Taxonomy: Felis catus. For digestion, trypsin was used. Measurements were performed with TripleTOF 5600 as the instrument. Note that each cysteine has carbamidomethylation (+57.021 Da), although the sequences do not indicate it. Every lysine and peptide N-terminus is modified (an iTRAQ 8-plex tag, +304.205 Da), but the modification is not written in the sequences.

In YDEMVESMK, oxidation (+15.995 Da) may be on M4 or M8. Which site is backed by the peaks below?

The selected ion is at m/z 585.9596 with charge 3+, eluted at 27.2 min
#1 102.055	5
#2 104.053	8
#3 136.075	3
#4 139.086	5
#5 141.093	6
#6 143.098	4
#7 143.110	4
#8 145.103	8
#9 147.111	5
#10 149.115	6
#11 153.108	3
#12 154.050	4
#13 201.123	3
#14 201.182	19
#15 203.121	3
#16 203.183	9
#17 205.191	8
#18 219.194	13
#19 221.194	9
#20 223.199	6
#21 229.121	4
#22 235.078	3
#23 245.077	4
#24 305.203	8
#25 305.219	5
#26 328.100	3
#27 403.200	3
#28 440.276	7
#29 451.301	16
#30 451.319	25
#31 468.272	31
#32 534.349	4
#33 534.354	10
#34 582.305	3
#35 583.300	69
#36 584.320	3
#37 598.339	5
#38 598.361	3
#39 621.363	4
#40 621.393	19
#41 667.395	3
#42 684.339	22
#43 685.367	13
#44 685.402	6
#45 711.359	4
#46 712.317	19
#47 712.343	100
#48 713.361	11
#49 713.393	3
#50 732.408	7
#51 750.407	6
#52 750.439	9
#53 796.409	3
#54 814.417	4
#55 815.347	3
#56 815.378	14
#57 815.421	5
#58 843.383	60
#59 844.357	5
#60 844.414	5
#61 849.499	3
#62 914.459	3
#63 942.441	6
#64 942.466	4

Supporting ion data: y4 at 814.417, b4 at 843.383 and b5 at 942.466. Fit: M8, not M4. The site turns out to be M8: YDEMVESM[Oxidation]K.

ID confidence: 99%
Peak annotations: 451.319: y1 | 598.361: y2 | 814.417: y4 | 468.272: b1 | 583.300: b2 | 712.343: b3 | 843.383: b4 | 942.466: b5 | 534.354: y2-CH4SO | 796.409: y4-H2O | 849.499: y5-CH4SO | 440.276: a1 | 684.339: a3 | 914.459: a5 | 245.077: int(DE) | 102.055: immonium E | 104.053: immonium M | 136.075: immonium Y